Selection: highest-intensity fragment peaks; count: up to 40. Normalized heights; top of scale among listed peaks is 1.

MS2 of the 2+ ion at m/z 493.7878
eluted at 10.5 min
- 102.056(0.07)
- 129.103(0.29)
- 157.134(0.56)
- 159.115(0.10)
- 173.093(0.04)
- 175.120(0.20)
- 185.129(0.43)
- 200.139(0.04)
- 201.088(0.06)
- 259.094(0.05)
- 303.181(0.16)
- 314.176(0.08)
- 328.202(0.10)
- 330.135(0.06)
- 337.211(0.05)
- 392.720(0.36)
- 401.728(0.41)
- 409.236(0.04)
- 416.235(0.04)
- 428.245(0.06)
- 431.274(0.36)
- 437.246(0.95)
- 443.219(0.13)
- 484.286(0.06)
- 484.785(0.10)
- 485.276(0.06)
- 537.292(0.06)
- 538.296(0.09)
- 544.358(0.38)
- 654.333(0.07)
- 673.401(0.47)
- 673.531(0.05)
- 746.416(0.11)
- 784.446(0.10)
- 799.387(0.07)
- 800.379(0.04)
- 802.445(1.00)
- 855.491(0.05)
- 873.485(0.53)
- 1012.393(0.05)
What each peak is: 102.056 (E immonium), 157.134 (a2), 173.093 (int AE-CO), 175.120 (y1), 185.129 (b2), 201.088 (int AE), 259.094 (int EE), 303.181 (y2), 314.176 (b3), 328.202 (y5-H2O++), 392.720 (y6-H2O++), 401.728 (y6++), 428.245 (y7-H2O++), 431.274 (y3), 437.246 (y7++), 443.219 (b4), 484.785 (p-H2O++), 485.276 (p-NH3++), 538.296 (b5-H2O), 544.358 (y4), 673.401 (y5), 784.446 (y6-H2O), 802.445 (y6), 873.485 (y7)
Leading candidate: LAEEIKQR
Confidence: almost certain
Other possibilities: nothing close
Elemental formula: C42H75N13O14
Monoisotopic mass: 985.5556 Da
Share of listed intensity explained: 85%
Bonds covered: 7 of 7
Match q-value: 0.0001
Order not fixed by the main ion series: none

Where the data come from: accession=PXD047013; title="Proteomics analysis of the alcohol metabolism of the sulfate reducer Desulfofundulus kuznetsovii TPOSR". The sample was taken from Desulfofundulus sp. TPOSR. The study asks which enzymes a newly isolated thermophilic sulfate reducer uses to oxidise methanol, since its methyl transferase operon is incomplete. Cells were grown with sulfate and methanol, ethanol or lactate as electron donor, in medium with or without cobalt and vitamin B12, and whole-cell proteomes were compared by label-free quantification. Sample details: strain: TPOSR (DSM 110707); genome: GCF_011393055.1; material: cells; treatment: lactate (20 mM) as electron donor; time: mid-exponential phase. Proteolysis was carried out with trypsin. Precursors were fragmented using HCD; instrument: Orbitrap Exploris 480.